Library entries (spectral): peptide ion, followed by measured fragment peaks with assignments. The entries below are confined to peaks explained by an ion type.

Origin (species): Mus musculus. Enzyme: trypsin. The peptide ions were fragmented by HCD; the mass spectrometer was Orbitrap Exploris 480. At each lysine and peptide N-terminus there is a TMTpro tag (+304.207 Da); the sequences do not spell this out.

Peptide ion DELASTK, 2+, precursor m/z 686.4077
mass = 305.2163; i = 74; ann = cleaved tag
mass = 420.2445; i = 89; ann = b1
mass = 451.3228; i = 100; ann = y1
mass = 468.2803; i = 21; ann = y6-NH3²⁺
mass = 549.2880; i = 69; ann = b2
mass = 552.3718; i = 48; ann = y2
mass = 634.3773; i = 29; ann = a3
mass = 639.4058; i = 51; ann = y3
mass = 662.3719; i = 66; ann = b3
mass = 677.4011; i = 48; ann = prec-H2O²⁺
mass = 710.4427; i = 57; ann = y4
mass = 733.4112; i = 54; ann = b4
mass = 820.4401; i = 24; ann = b5
mass = 823.5278; i = 42; ann = y5
mass = 903.4852; i = 19; ann = b6-H2O
mass = 921.4883; i = 30; ann = b6
Probability: 99%

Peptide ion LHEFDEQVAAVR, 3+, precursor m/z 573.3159
mass = 120.0817; i = 25; ann = Imm-F
mass = 143.1189; i = 5; ann = int VA-CO
mass = 158.0936; i = 9; ann = y1-NH3
mass = 171.1140; i = 6; ann = int VA
mass = 175.1202; i = 50; ann = y1
mass = 245.0784; i = 5; ann = int DE
mass = 249.1002; i = 4; ann = int HE-H2O
mass = 257.1626; i = 9; ann = y2-NH3
mass = 258.1106; i = 4; ann = int EQ
mass = 263.1047; i = 6; ann = int FD
mass = 267.1107; i = 6; ann = int HE
mass = 274.1895; i = 7; ann = y2
mass = 278.1845; i = 52; ann = b2²⁺
mass = 305.2157; i = 11; ann = cleaved tag
mass = 328.2002; i = 5; ann = y3-NH3
mass = 342.7061; i = 44; ann = b3²⁺
mass = 345.2270; i = 10; ann = y3
mass = 373.1377; i = 7; ann = int DEQ
mass = 390.3058; i = 19; ann = a1
mass = 416.2646; i = 36; ann = y4
mass = 418.3014; i = 100; ann = b1
mass = 473.7549; i = 23; ann = b5²⁺
mass = 515.3337; i = 31; ann = y5
mass = 527.3662; i = 11; ann = a2
mass = 529.2078; i = 6; ann = int HEFD
mass = 538.2769; i = 9; ann = b6²⁺
mass = 555.3615; i = 33; ann = b2
mass = 626.3660; i = 8; ann = y6-NH3
mass = 643.3930; i = 25; ann = y6
mass = 684.4062; i = 10; ann = b3
mass = 754.4249; i = 8; ann = y7-H2O
mass = 772.4364; i = 29; ann = y7
mass = 887.4644; i = 27; ann = y8
mass = 946.5098; i = 4; ann = b5
mass = 1034.5331; i = 26; ann = y9
mass = 1145.5662; i = 4; ann = y10-H2O
mass = 1163.5808; i = 8; ann = y10
mass = 1164.5826; i = 9; ann = y10 13C
Probability: 99%

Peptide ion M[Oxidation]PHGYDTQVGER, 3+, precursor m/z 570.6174
mass = 136.0766; i = 5; ann = Imm-Y
mass = 158.0936; i = 5; ann = y1-NH3
mass = 175.1201; i = 29; ann = y1
mass = 207.1254; i = 29; ann = int PH-CO
mass = 230.1154; i = 6; ann = int TQ
mass = 235.1207; i = 13; ann = int PH
mass = 305.2159; i = 12; ann = cleaved tag
mass = 343.6871; i = 10; ann = b3²⁺
mass = 361.1856; i = 14; ann = y3
mass = 372.1983; i = 5; ann = b4²⁺
mass = 443.2279; i = 5; ann = y4-NH3
mass = 452.2530; i = 42; ann = b1
mass = 460.2543; i = 12; ann = y4
mass = 485.3082; i = 5; ann = b2-CH4SO
mass = 511.2440; i = 8; ann = b6²⁺
mass = 549.2848; i = 11; ann = prec-CH4SO³⁺
mass = 581.2711; i = 17; ann = y10²⁺
mass = 588.3135; i = 10; ann = y5
mass = 622.3665; i = 5; ann = b3-CH4SO
mass = 629.7984; i = 7; ann = y11²⁺
mass = 630.3007; i = 7; ann = y11²⁺ 13C
mass = 671.3508; i = 4; ann = y6-H2O
mass = 689.3619; i = 53; ann = y6
mass = 804.3899; i = 30; ann = y7
mass = 967.4550; i = 31; ann = y8
mass = 1006.4678; i = 6; ann = y9-H2O
mass = 1024.4761; i = 100; ann = y9
mass = 1161.5355; i = 11; ann = y10
mass = 1258.5905; i = 21; ann = y11
Probability: 99%

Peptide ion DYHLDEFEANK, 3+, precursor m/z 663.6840
mass = 120.0817; i = 30; ann = Imm-F
mass = 136.0767; i = 21; ann = Imm-Y
mass = 301.1320; i = 8; ann = int YH
mass = 305.2169; i = 24; ann = cleaved tag
mass = 360.6883; i = 85; ann = b3²⁺
mass = 417.2312; i = 15; ann = b4²⁺
mass = 420.2446; i = 64; ann = b1
mass = 451.3236; i = 56; ann = y1
mass = 474.7446; i = 99; ann = b5²⁺
mass = 529.2435; i = 8; ann = int YHLD
mass = 539.2667; i = 46; ann = b6²⁺
mass = 539.7673; i = 46; ann = b6²⁺ 13C
mass = 555.3134; i = 18; ann = a2
mass = 565.3654; i = 34; ann = y2
mass = 583.3087; i = 100; ann = b2
mass = 636.4047; i = 41; ann = y3
mass = 677.3236; i = 8; ann = b8²⁺
mass = 692.3724; i = 10; ann = a3
mass = 720.3704; i = 44; ann = b3
mass = 747.4365; i = 9; ann = y4-H2O
mass = 765.4481; i = 20; ann = y4
mass = 833.4566; i = 9; ann = b4
mass = 948.4813; i = 13; ann = b5
Probability: 99%

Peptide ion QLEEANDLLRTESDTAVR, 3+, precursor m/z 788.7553
mass = 158.0937; i = 12; ann = y1-NH3
mass = 175.1204; i = 87; ann = y1
mass = 257.1632; i = 13; ann = y2-NH3
mass = 274.1900; i = 5; ann = y2
mass = 305.2169; i = 11; ann = cleaved tag
mass = 405.2816; i = 5; ann = a1
mass = 433.2767; i = 24; ann = b1
mass = 446.2760; i = 100; ann = y4
mass = 484.3285; i = 21; ann = int LLRT
mass = 546.3622; i = 13; ann = b2
mass = 630.8542; i = 34; ann = y11²⁺
mass = 631.3556; i = 49; ann = y11²⁺ 13C
mass = 648.3365; i = 19; ann = y6
mass = 675.4059; i = 17; ann = b3
mass = 777.3792; i = 7; ann = y7
mass = 780.9089; i = 10; ann = y14²⁺
mass = 781.4106; i = 18; ann = y14²⁺ 13C
mass = 804.4492; i = 17; ann = b4
mass = 845.4285; i = 5; ann = y15²⁺
mass = 875.4868; i = 7; ann = b5
mass = 878.4286; i = 24; ann = y8
mass = 959.9963; i = 11; ann = b14²⁺
mass = 1017.5027; i = 18; ann = y9-NH3
mass = 1104.5656; i = 71; ann = b7
mass = 1130.5913; i = 10; ann = y10-NH3
mass = 1131.5927; i = 10; ann = y10-NH3 13C
mass = 1243.6779; i = 5; ann = y11-NH3
mass = 1260.7031; i = 5; ann = y11
mass = 1261.7036; i = 7; ann = y11 13C
mass = 1358.7017; i = 5; ann = y12-NH3
mass = 1359.7051; i = 5; ann = y12-NH3 13C
Probability: 99%